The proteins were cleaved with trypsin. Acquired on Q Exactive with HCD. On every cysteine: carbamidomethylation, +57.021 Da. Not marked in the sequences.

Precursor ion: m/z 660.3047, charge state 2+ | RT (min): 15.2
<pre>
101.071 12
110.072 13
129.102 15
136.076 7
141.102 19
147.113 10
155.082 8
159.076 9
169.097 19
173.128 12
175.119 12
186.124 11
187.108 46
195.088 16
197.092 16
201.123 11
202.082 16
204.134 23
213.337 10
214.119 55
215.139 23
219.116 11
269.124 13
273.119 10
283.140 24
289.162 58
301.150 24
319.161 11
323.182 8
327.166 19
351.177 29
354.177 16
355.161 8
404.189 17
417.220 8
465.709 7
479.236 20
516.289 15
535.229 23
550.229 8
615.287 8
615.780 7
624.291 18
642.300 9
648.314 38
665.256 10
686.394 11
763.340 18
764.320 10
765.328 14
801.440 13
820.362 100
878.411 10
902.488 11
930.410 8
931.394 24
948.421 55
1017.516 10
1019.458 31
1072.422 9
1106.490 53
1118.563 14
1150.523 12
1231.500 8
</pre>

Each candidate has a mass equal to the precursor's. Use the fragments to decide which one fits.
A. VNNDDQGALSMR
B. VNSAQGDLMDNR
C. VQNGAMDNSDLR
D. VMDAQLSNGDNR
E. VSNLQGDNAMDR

B: VNSAQGDLMDNR. b and y ion matches: 3 for A, 12 for B, 1 for C, 3 for D and 4 for E.

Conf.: very strong, 99%
Peak assignments: imm Q 101.071, int SA 159.076, y1 175.119, a2 186.124, b2-NH3 197.092, int NS 202.082, b2 214.119, int NSA 273.119, b3-H2O 283.140, y2 289.162, b3 301.150, b4-H2O 354.177, b4-NH3 355.161, y3 404.189, y8-H2O 2+ 465.709, y4 535.229, y5 648.314, y6 763.340, y7 820.362, y8-H2O 930.410, y8-NH3 931.394, y8 948.421, y9 1019.458, y10 1106.490